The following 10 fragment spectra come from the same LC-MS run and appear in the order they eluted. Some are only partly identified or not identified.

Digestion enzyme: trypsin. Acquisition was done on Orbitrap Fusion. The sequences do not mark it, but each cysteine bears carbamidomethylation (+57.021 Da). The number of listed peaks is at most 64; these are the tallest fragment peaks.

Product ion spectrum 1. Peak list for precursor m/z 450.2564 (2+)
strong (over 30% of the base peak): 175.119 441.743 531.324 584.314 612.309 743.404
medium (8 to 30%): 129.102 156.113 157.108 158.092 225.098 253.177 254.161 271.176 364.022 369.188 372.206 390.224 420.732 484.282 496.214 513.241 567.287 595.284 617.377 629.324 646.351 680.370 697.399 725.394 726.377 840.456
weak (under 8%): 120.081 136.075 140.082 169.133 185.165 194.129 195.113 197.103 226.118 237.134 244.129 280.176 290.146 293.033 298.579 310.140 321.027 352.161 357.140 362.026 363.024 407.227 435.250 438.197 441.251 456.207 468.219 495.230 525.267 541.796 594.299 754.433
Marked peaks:
157.108,y1-H2O
158.092,y1-NH3
175.119,y1
226.118,int(GSV-H2O)
237.134,b2-NH3
244.129,int(GSV)
254.161,b2
271.176,y2-NH3
352.161,b3-NH3
357.140,int(PDGS)
369.188,b3
372.206,y7++
441.251,precursor-H2O++
441.743,precursor-NH3++
456.207,int(PDGSV)
495.230,b5-H2O
496.214,b5-NH3
513.241,b5
531.324,y5
584.314,a6
594.299,b6-H2O
595.284,b6-NH3
612.309,b6
629.324,y6-NH3
646.351,y6
697.399,a7
725.394,b7
726.377,y7-NH3
743.404,y7
Candidate sequences:
* RPDGSVIR (low, 45%)
* RPDGSIVR (very low, 30%)
Two adjacent residues could be the other way round.

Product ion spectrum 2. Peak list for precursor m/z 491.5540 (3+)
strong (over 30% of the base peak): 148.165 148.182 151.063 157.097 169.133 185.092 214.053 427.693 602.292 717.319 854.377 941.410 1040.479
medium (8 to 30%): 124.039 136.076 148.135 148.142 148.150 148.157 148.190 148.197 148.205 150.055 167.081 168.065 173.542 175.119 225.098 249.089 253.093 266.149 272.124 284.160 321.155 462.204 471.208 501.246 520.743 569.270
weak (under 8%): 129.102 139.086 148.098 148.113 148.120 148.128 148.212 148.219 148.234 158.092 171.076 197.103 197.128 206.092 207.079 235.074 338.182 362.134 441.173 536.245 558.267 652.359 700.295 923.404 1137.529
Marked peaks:
136.076,imm(Y)
158.092,y1-NH3
169.133,int(PV-CO)
175.119,y1
185.092,b2-CH4SO
197.103,int(SH-CO)
197.128,int(PV)
207.079,int(M(ox)S-CO)
225.098,int(SH)
235.074,int(M(ox)S)
249.089,b2
253.093,int(HD)
266.149,int(SPV-H2O)
272.124,b3-CH4SO
284.160,int(SPV)
321.155,y2-NH3
338.182,y2
427.693,y6++
441.173,int(SHDT)
462.204,y7-H2O++
471.208,y7++
501.246,y3
520.743,y8++
536.245,int(PVSHD)
569.270,y9++
602.292,y4
700.295,y5-NH3
717.319,y5
854.377,y6
923.404,y7-H2O
941.410,y7
1040.479,y8
1137.529,y9
Candidate sequences:
* TM(ox)SPVSHDTYYR (high, 99%)
Explained intensity: 63%
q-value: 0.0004

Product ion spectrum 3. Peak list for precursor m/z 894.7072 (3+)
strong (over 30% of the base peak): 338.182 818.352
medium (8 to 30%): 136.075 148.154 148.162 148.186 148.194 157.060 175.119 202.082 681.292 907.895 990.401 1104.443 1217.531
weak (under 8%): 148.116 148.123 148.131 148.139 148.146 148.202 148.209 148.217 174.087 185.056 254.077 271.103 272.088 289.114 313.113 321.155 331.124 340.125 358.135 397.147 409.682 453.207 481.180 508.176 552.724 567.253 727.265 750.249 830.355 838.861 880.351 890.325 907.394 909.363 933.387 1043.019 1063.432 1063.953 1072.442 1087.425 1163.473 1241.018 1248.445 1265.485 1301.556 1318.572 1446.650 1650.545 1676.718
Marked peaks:
136.075,imm(Y)
174.087,a2
175.119,y1
185.056,b2-NH3
202.082,b2
271.103,b3-H2O
272.088,b3-NH3
289.114,b3
313.113,int(SNE-H2O)
321.155,y2-NH3
331.124,int(SNE)
338.182,y2
358.135,b4-H2O
397.147,int(HGSD)
409.682,y6++
453.207,y3
481.180,int(DHNN)
552.724,y9++
567.253,y4
681.292,y5
818.352,y6
830.355,y15-NH3++
838.861,y15++
907.394,y16++
907.895,y16++ isotope
933.387,y7
990.401,y8
1063.432,y19-H2O++
1063.953,y19-NH3++
1072.442,y19++
1087.425,y9-NH3
1104.443,y9
1217.531,y10
1241.018,y22++
1248.445,b12-NH3
1301.556,y11-NH3
1318.572,y11
1676.718,y15
Candidate sequences:
* SNSSYSNEHGSDVTLNGDHNNDYR (high, 99%)
Explained intensity: 71%
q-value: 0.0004

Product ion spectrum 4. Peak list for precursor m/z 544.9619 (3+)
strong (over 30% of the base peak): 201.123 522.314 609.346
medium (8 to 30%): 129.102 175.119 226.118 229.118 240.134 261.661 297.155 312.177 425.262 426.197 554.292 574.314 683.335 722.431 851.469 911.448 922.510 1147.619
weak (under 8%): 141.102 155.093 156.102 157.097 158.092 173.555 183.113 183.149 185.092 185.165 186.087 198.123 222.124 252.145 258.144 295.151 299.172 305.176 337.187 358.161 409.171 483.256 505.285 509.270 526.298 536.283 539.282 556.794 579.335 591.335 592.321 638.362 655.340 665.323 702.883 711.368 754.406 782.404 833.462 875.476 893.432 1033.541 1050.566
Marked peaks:
157.097,int(SP-CO)
158.092,y1-NH3
175.119,y1
185.092,int(SP)
198.123,int(PQ-CO)
201.123,a2
226.118,int(PQ)
229.118,b2
240.134,int(EK-H2O)
258.144,int(EK)
261.661,y4++
295.151,y2-NH3
297.155,int(PQA)
305.176,y5++
312.177,y2
358.161,b3
425.262,y3
426.197,int(PQAE)
483.256,int(EKPQ)
505.285,y4-NH3
522.314,y4
539.282,precursor-NH3+++
574.314,y10++
591.335,y5-H2O
592.321,y5-NH3
609.346,y5
638.362,y11++
702.883,y12++
711.368,b6
722.431,y6
754.406,a7
782.404,b7
833.462,y7-H2O
851.469,y7
893.432,b8-H2O
911.448,b8
922.510,y8
1033.541,y9-NH3
1050.566,y9
1147.619,y10
Candidate sequences:
* DIEKPQAEISPIHR (high, 99%)
Explained intensity: 83%
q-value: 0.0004

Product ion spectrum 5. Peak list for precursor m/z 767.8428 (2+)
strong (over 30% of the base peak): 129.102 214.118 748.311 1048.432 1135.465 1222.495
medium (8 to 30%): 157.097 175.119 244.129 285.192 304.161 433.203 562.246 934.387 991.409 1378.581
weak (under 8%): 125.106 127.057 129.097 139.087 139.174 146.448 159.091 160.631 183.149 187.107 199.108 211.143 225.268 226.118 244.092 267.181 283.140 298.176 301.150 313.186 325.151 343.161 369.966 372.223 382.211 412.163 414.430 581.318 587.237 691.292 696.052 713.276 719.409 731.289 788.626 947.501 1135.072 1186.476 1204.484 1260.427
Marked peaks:
129.102,a2
139.087,b2-H2O
157.097,b2
159.091,imm(W)
175.119,y1
187.107,int(VS)
214.118,b3
226.118,int(GVS-H2O)
244.129,int(GVS)
285.192,a4
304.161,y2
313.186,b4
382.211,b5-H2O
433.203,y3
562.246,y4
691.292,y5
731.289,y6-NH3
748.311,y6
934.387,y7
991.409,y8
1048.432,y9
1135.465,y10
1204.484,y11-H2O
1222.495,y11
1378.581,y13
Candidate sequences:
* GVGVSSGGWGEEEER (high, 99%)
Explained intensity: 87%
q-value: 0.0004

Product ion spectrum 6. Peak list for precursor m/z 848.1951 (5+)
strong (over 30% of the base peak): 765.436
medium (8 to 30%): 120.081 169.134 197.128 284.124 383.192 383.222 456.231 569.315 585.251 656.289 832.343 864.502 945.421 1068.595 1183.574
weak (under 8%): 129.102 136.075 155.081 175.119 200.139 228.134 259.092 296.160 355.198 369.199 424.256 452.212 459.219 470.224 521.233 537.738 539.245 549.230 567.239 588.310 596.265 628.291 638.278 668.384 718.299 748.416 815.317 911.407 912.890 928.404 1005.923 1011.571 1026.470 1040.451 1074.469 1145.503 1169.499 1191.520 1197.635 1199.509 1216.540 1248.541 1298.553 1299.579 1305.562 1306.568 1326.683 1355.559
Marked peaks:
120.081,imm(F)
155.081,int(PG)
169.134,int(VP-CO)
175.119,y1
197.128,int(VP)
200.139,int(NI-CO)
228.134,int(NI)
259.092,int(EE)
284.124,int(PGE)
296.160,int(PPT)
369.199,y3
383.192,int(PGEV)
383.222,y7++
424.256,int(PPTK)
456.231,y4
459.219,int(SNKE)
470.224,int(PGEVS)
537.738,b10++
569.315,y5
585.251,int(PGEVSD)
668.384,y6
718.299,b7
748.416,y7-NH3
765.436,y7
815.317,b8-NH3
832.343,b8
864.502,y8
928.404,b9-NH3
945.421,b9
1011.571,y9
1068.595,y10
1074.469,b10
1145.503,b11
1183.574,y21++
1197.635,y11
1199.509,b12-NH3
1216.540,b12
1326.683,y12
Candidate sequences:
* GSDSNKENIEAAPGEVSDAPPTKQDDEEEEGFVPVISHGR (fairly high, 90%)
Explained intensity: 79%
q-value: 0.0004

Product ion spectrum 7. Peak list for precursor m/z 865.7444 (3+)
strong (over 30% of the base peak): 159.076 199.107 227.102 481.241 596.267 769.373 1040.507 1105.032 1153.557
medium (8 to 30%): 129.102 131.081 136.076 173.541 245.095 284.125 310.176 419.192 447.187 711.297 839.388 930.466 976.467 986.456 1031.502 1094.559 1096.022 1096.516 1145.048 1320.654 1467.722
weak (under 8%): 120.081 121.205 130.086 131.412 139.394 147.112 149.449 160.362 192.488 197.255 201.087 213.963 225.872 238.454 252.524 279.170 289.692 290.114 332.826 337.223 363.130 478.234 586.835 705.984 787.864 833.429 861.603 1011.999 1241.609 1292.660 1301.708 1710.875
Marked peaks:
120.081,imm(F)
129.102,y1-H2O
130.086,y1-NH3
131.081,a2
136.076,imm(Y)
147.112,y1
159.076,b2
199.107,int(PE-CO)
227.102,int(PE)
284.125,int(PEG)
290.114,b3
310.176,y2
447.187,int(PEGY)
481.241,y4
596.267,y5
711.297,y6
769.373,y19+++
839.388,y7
930.466,y15++
986.456,y8
1011.999,y16++
1031.502,y17-H2O++
1040.507,y17++
1096.022,y18-H2O++
1096.516,y18-NH3++
1105.032,y18++
1145.048,y19-NH3++
1153.557,y19++
Candidate sequences:
* SAMPEGYVQERTIFFKDDGNYK (high, 99%)
Explained intensity: 75%
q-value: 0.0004
Protein: Green fluorescent protein (GFP, P42212)

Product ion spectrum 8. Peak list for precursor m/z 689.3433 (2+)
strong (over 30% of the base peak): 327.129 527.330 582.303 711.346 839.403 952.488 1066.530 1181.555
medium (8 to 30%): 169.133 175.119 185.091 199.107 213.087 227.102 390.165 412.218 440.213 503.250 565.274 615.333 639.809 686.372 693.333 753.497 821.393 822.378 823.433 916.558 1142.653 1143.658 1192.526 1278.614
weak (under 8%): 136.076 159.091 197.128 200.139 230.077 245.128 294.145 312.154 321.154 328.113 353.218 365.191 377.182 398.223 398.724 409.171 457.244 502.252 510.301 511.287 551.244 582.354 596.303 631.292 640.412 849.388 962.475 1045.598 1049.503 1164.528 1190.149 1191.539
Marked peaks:
136.076,imm(Y)
169.133,a2
175.119,y1
185.091,int(PD-CO)
197.128,b2
199.107,int(EP-CO)
213.087,int(PD)
227.102,int(EP)
230.077,int(DN)
245.128,int(PF)
294.145,b3-H2O
312.154,b3
321.154,y2-NH3
327.129,int(PDN)
409.171,b4-NH3
440.213,int(PDNL)
565.274,y4-NH3
582.303,y4
631.292,y10-NH3++
639.809,y10++
693.333,y5-H2O
711.346,y5
821.393,y6-H2O
822.378,y6-NH3
839.403,y6
952.488,y7
1049.503,y8-NH3
1066.530,y8
1164.528,y9-NH3
1181.555,y9
1278.614,y10
Candidate sequences:
* VPDNLQEPFYR (high, 99%)
Explained intensity: 71%
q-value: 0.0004

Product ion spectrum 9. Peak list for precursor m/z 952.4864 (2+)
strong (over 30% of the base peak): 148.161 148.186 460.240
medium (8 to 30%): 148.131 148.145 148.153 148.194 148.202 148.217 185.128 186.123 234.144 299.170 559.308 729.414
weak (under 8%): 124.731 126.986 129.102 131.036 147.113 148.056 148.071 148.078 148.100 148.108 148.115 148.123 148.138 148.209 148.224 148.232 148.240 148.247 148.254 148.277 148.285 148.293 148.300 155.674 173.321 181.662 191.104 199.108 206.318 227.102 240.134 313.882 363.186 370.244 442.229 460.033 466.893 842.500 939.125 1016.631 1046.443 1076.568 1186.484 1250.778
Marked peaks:
129.102,y1-H2O
147.113,y1
185.128,b2
234.144,y2
299.170,b3
363.186,y3
442.229,y4-H2O
460.240,y4
559.308,y5
729.414,y7
842.500,y8
Candidate sequences:
* LANVEEQDYIGLVPESK (high, 99%)
Explained intensity: 37%
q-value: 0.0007

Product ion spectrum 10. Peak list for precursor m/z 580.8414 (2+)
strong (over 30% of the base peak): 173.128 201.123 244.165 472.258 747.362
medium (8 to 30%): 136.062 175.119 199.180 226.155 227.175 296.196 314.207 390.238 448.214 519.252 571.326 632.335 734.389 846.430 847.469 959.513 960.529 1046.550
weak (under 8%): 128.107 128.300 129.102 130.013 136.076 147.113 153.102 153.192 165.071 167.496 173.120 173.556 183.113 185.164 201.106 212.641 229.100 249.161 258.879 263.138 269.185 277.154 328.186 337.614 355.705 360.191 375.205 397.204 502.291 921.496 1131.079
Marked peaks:
129.102,y1-H2O
136.076,imm(Y)
147.113,y1
173.128,a2
183.113,b2-H2O
199.180,int(II-CO)
201.106,int(PM-CO)
201.123,b2
226.155,y2-H2O
227.175,int(II)
229.100,int(PM)
244.165,y2
249.161,int(IY-CO)
263.138,int(YV)
277.154,int(IY)
296.196,b3-H2O
314.207,b3
360.191,int(YVP)
375.205,y3
390.238,int(IIY)
472.258,y4
571.326,y5
734.389,y6
847.469,y7
Candidate sequences:
* SIIIYVPMPK (high, 99%)
Explained intensity: 66%
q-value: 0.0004